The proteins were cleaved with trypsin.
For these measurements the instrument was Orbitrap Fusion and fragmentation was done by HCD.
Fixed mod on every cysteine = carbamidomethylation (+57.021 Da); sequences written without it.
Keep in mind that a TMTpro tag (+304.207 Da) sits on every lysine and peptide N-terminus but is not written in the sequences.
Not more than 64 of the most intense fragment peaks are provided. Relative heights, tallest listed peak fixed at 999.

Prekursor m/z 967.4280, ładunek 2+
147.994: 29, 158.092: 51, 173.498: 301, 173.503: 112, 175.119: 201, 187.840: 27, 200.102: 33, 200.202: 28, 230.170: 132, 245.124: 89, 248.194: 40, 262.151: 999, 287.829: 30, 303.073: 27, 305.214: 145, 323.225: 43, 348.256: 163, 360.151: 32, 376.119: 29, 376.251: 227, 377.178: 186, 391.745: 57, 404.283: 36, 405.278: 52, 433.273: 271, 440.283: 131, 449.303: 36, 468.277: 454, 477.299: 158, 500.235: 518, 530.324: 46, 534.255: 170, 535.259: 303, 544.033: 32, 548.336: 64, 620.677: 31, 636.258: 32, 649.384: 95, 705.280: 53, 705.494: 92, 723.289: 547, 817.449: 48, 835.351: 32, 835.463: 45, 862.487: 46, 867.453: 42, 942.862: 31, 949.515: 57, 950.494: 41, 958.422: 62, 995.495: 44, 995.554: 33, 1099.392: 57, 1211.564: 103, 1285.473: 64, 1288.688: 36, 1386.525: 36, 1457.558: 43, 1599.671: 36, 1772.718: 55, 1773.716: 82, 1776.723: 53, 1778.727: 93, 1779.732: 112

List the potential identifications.
ATATWCTDSGSDDSR, probability 0.99

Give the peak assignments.
y1 +R (175.119); y2 +S (262.151); y3 +D (377.178); y6 +GSD (636.258); y7 +S (723.289); y10 +CTD (1099.392); y11 +W (1285.473); y12 +T (1386.525); y13 +A (1457.558); b1 +A (376.251); b2 +T (477.299); b3 +A (548.336); b4 +T (649.384); b5 +W (835.463); b6 +C (995.495); b8 +TD (1211.564); y1-NH3 (158.092); y2-NH3 (245.124); y3-NH3 (360.151); y7-H2O (705.280); b3-H2O (530.324); b5-H2O (817.449); a1 (348.256); a2 (449.303); prec-H2O²⁺ (958.422); cleaved tag (305.214)

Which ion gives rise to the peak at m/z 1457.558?
m/z 1457.558: y13, the last 13 residues (ATWCTDSGSDDSR), charge 1+.

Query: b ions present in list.
b1, b2, b3, b4, b5, b6 and b8.

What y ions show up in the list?
y1, y2, y3, y6, y7, y10, y11, y12 and y13.

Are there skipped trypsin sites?
No missed cleavages.